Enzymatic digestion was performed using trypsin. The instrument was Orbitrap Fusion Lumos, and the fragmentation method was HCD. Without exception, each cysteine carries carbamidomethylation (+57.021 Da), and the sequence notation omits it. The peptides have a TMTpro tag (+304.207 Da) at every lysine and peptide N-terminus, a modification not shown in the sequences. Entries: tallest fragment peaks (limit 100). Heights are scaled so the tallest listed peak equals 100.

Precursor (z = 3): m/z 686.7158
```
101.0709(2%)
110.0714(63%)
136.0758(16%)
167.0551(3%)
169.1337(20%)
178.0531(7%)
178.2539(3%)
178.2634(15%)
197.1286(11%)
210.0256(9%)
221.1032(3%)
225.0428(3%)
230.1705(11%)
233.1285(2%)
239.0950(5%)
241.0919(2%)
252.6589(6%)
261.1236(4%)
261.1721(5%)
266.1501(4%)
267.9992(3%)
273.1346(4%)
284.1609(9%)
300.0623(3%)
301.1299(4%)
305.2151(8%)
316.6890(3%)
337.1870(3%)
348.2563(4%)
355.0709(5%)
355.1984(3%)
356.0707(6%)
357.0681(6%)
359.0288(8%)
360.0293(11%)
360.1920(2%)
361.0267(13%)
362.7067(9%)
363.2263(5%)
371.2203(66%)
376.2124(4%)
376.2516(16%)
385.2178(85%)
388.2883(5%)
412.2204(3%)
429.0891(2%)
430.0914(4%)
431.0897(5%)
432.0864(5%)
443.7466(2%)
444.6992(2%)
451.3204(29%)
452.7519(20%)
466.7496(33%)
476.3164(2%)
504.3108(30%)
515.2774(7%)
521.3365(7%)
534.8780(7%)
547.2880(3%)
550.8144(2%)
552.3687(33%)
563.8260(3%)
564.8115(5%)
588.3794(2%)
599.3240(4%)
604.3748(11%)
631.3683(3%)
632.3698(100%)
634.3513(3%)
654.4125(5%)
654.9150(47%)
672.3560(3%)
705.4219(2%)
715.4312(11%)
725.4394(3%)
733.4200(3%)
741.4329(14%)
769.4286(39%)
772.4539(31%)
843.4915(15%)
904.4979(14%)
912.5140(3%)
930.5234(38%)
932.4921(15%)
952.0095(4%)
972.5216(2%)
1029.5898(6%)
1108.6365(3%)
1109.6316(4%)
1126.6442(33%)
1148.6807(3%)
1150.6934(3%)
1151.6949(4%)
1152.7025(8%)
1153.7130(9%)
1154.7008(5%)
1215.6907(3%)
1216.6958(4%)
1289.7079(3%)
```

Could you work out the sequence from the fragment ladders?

The precursor ion (m/z 686.7158, charge 3+) has a neutral mass of 2057.126 Da.

y series, reading in from the C-terminus, initial value water plus a proton (19.018):
y1 451.3204: +432.3026 = K(+304.21)
y2 552.3687: +101.0483 = T
y3 715.4312: +163.0625 = Y
y4 772.4539: +57.0227 = G
y5 843.4915: +71.0376 = A
y6 930.5234: +87.0319 = S
y7 1029.5898: +99.0664 = V
y8 1126.6442: +97.0544 = P
y9 1289.7079: +163.0637 = Y
Between the last y ion and the whole peptide (MH+): 768.42 = a stretch that the mass alone does not identify

b ladder (N-terminus first), start = proton (1.007):
b1 376.2516: +375.2443 = A with the terminal +304.21
b2 504.3108: +128.0592 = Q
b3 632.3698: +128.0590 = Q
b4 769.4286: +137.0588 = H
b5 932.4921: +163.0635 = Y

The assignment is AQQHYPVSAGYTK, and calculation gives its mass as 2057.119 Da.

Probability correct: 0.99
Interpreted peaks: y1 at 451.3204, y2 at 552.3687, y3 at 715.4312, y4 at 772.4539, y5 at 843.4915, y6 at 930.5234, y7 at 1029.5898, y8 at 1126.6442, y8(2+) at 563.8260, y9 at 1289.7079, b1 at 376.2516, b2 at 504.3108, b3 at 632.3698, b4 at 769.4286, b4(2+) at 385.2178, b5 at 932.4921, b5(2+) at 466.7496, b6(2+) at 515.2774, b7(2+) at 564.8115, b10(2+) at 672.3560, y6-18 at 912.5140, y8-18 at 1108.6365, b4-18(2+) at 376.2124, b8-18(2+) at 599.3240, a1 at 348.2563, a2 at 476.3164, a3 at 604.3748, a4 at 741.4329, a5 at 904.4979, PV-28 internal at 169.1337, PV internal at 197.1286, YP-28 internal at 233.1285, YP internal at 261.1236, PVS-18 internal at 266.1501, HY-28 internal at 273.1346, PVS internal at 284.1609, HY internal at 301.1299, PVSA internal at 355.1984, YPV internal at 360.1920, PVSAG internal at 412.2204, immonium Q at 101.0709, immonium H at 110.0714, immonium Y at 136.0758, tag ion at 305.2151, y8-18 13C at 1109.6316